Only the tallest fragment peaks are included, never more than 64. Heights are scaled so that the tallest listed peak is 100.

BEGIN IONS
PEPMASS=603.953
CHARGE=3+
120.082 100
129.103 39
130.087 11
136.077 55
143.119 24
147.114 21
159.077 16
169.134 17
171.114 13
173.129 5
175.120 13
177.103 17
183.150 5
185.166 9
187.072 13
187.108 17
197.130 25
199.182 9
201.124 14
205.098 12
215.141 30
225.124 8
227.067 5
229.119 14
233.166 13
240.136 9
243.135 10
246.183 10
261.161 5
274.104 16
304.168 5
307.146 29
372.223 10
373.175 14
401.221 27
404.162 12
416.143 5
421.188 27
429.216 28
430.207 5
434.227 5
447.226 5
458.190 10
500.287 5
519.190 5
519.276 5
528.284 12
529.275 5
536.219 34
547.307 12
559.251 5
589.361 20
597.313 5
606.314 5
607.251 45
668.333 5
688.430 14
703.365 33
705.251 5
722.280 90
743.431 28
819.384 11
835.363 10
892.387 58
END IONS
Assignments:
147.114 y1
307.146 y2
421.188 y3
536.219 y4
607.251 y5
722.280 y6
835.363 y7
892.387 y8
243.135 b2
447.226 b4
819.384 b8
129.103 y1-H2O
130.087 y1-NH3
404.162 y3-NH3
519.190 y4-NH3
705.251 y6-NH3
225.124 b2-H2O
429.216 b4-H2O
528.284 b5-H2O
215.141 a2
143.119 internal-IG-CO
159.077 internal-SA
171.114 internal-IG
177.103 internal-GF-CO
187.072 internal-AD
187.108 internal-VS
201.124 internal-LD-CO
205.098 internal-GF
229.119 internal-LD
274.104 internal-SAD
304.168 internal-GFV
373.175 internal-VSAD
416.143 internal-DADN
120.082 imm(F)
Interpretation: EIGFVSADVGLDADNC(cam)K
Confidence: almost certain
Modifications: carbamidomethylation on C16
Explained intensity: 67%
Backbone bonds with an ion: 11 of 16
Protein match: S-adenosylmethionine synthase 4 (METK4, Q9LUT2)
Position in protein: 75-91
Organism: Arabidopsis thaliana
Observed mass: 1808.837 Da

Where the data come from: The sample was prepared from Arabidopsis thaliana. Sample conditions: strain: Col-0; genotype: wild type; material: seedlings (cotyledons); treatment: lincomycin; time: 6 days after sowing; extract: soluble protein fraction. enzyme=trypsin. The spectra were recorded on Q Exactive.